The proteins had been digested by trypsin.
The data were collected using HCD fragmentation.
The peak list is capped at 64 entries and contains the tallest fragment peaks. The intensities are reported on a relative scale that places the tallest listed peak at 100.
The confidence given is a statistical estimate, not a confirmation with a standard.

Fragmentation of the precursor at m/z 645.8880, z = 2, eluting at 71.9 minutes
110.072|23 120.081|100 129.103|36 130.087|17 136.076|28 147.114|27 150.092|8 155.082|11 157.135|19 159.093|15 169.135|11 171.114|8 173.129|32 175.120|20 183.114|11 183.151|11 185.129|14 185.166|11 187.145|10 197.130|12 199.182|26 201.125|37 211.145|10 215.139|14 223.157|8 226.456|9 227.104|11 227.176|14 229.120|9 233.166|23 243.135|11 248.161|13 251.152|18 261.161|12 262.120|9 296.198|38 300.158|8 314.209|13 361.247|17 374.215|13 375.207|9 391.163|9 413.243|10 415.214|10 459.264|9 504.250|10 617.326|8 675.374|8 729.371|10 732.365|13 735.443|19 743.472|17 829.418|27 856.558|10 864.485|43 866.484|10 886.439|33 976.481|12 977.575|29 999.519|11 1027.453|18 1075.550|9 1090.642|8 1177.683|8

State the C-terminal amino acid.
Lysine (K).

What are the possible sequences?
LSLLEFNILTK - secure

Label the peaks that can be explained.
imm. F	120.081
y1-H2O	129.103
y1-NH3	130.087
y1	147.114
a2	173.129
b2-H2O	183.114
b2	201.125
y2	248.161
b3-H2O	296.198
b3	314.209
y3	361.247
FNI internal	375.207
EFN internal	391.163
LEFN internal	504.250
y6	735.443
y7	864.485
y8	977.575
y9	1090.642
y10	1177.683

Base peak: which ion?
m/z 120.081 is assigned as imm. F, that is, the immonium ion of phenylalanine.

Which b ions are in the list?
b2 and b3.

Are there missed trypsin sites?
None were missed.

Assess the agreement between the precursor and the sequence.
The m/z calculates to 645.8870, so the error is +1.5 ppm.